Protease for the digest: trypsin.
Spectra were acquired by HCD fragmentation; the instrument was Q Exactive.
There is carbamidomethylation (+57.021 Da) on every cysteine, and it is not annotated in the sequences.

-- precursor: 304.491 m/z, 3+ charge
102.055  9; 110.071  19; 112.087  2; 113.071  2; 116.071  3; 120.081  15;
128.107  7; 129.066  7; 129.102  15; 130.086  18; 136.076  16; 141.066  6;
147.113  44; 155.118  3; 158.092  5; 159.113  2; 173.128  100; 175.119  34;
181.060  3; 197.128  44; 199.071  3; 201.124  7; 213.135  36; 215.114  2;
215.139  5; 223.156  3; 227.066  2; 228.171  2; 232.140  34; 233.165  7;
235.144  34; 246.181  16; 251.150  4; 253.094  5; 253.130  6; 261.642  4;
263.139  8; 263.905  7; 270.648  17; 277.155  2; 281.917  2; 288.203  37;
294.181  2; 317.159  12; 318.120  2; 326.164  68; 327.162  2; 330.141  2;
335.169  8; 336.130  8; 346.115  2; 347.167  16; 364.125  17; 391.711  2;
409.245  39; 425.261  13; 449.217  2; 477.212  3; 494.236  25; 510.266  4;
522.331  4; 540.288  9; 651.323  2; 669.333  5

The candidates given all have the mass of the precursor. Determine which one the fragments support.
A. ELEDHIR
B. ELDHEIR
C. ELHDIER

The answer is A.

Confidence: high
Assigned peaks:
y5-H2O 2+: 326.164
y2: 288.203
y3 2+: 213.135
y1: 175.119
imm. H: 110.071
y4 2+: 270.648
y3: 425.261
y4: 540.288
a1: 102.055
y5 2+: 335.169
y1-NH3: 158.092
a2: 215.139
y5: 669.333
y4-H2O 2+: 261.642
imm. R-NH3: 112.087
y5-H2O: 651.323
y6 2+: 391.711